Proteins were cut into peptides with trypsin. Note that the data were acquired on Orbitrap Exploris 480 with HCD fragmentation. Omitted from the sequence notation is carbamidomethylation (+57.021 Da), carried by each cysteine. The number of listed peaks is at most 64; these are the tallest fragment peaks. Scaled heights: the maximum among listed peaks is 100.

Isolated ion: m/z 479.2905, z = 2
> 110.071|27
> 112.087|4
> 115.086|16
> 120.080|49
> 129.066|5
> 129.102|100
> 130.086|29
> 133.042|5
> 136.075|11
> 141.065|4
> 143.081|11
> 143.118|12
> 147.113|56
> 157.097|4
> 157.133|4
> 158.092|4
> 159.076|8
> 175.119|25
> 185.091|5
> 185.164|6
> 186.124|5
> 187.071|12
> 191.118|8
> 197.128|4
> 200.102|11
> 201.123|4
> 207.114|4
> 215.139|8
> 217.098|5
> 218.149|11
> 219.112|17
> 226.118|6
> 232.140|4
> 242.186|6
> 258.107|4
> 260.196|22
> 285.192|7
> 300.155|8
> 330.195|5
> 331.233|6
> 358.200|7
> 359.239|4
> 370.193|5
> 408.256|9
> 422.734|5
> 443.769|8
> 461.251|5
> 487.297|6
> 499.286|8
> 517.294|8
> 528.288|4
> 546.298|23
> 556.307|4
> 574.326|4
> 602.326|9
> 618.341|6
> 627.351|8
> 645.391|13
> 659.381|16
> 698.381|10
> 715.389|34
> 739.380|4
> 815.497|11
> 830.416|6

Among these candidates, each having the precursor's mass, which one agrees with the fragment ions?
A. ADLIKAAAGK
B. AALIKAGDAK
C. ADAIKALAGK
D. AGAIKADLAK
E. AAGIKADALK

Answer E: AAGIKADALK.

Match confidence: near certain
Assigned peaks:
115.086  a2
129.102  y1-H2O
130.086  y1-NH3
143.081  b2
147.113  y1
200.102  b3
242.186  y2-H2O
258.107  ADA internal
260.196  y2
300.155  DAL internal
331.233  y3
408.256  y8^2+
443.769  y9^2+
499.286  y5-H2O
517.294  y5
627.351  b7
645.391  y6
698.381  b8
815.497  y8